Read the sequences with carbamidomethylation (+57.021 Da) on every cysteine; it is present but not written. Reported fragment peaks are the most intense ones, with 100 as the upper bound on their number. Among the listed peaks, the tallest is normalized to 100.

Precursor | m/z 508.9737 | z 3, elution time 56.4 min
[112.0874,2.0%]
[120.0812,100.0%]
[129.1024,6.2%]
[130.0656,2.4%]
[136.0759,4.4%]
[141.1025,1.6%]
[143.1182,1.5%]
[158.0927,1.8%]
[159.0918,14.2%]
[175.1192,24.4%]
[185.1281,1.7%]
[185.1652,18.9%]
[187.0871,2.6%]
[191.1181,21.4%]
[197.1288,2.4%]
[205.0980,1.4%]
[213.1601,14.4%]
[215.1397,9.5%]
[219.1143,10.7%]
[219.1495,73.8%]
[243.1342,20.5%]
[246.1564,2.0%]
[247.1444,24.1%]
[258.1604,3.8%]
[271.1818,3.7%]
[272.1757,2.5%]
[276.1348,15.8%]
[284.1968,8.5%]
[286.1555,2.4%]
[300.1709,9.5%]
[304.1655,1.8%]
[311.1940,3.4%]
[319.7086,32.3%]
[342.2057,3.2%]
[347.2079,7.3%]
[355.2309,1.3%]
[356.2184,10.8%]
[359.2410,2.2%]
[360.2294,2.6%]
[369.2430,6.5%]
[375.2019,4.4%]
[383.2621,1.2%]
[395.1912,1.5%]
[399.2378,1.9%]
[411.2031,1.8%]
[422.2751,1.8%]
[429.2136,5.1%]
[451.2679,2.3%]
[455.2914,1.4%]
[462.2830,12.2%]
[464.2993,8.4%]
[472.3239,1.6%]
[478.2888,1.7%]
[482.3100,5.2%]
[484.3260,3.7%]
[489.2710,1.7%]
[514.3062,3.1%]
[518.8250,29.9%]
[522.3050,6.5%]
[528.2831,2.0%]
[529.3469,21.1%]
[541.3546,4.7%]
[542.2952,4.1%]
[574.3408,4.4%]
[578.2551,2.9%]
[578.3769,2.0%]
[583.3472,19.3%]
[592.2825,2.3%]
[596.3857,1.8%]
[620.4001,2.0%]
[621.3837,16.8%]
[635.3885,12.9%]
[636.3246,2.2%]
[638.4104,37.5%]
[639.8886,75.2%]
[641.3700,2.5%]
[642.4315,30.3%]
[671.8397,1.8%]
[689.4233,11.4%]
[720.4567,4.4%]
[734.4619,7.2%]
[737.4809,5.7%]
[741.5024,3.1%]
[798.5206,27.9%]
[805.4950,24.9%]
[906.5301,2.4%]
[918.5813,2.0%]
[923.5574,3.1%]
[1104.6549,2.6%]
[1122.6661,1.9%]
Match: FVLELWVPPIRR (secure, 99%)
Formula: C75H117N19O15
Calculated mass: 1523.8977 Da
Precursor error: +1.1 ppm
Explained intensity: 70%
Bonds covered: 9 of 11
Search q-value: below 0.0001
Protein match: Methyltransferase (Partial match) (FRAAL5043, Q0RFQ8)
Taxon: Frankia alni
Neutral mass: 1523.899 Da
Order not shown by the fragments: P9-R11
Peak assignments:
ion	m/z
R-NH3 immonium	112.0874
F immonium	120.0812
y1-NH3	158.0927
W immonium	159.0918
y1	175.1192
int(VL-CO)	185.1652
int(VP)	197.1288
int(VL)	213.1601
int(LE-CO)	215.1397
a2	219.1495
int(LE)	243.1342
b2	247.1444
int(WV-CO)	258.1604
y4++	271.1818
int(LW-CO)	272.1757
int(WV)	286.1555
int(LW)	300.1709
y5-NH3++	311.1940
y5++	319.7086
int(VLE)	342.2057
int(LEL)	356.2184
b3	360.2294
y6++	369.2430
int(LWV)	399.2378
int(ELW-H2O)	411.2031
int(ELW)	429.2136
y7++	462.2830
int(PPIR)	464.2993
b4	489.2710
y8++	518.8250
int(ELWV)	528.2831
y4	541.3546
int(LELW)	542.2952
y9-H2O++	574.3408
y9++	583.3472
y5-NH3	621.3837
y5	638.4104
y10++	639.8886
y11++	689.4233
y6-NH3	720.4567
y6	737.4809
y7-NH3	906.5301
y7	923.5574
Another precursor seems to contribute: AFGVIGLLAR, 2+, precursor 508.82. Ions: b2 219.1143, y2 246.1564, b3 276.1348, y3 359.2410, b4 375.2019, y4 472.3239, y5 529.3469, y6 642.4315, y7 741.5024, y8 798.5206

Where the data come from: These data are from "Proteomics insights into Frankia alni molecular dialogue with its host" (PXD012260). The sample under study is from Frankia alni ACN14a. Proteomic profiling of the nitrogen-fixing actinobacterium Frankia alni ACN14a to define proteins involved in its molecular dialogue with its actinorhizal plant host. Conditions of this sample: strain: ACN14a. Digest: trypsin. Source instrument: Q Exactive.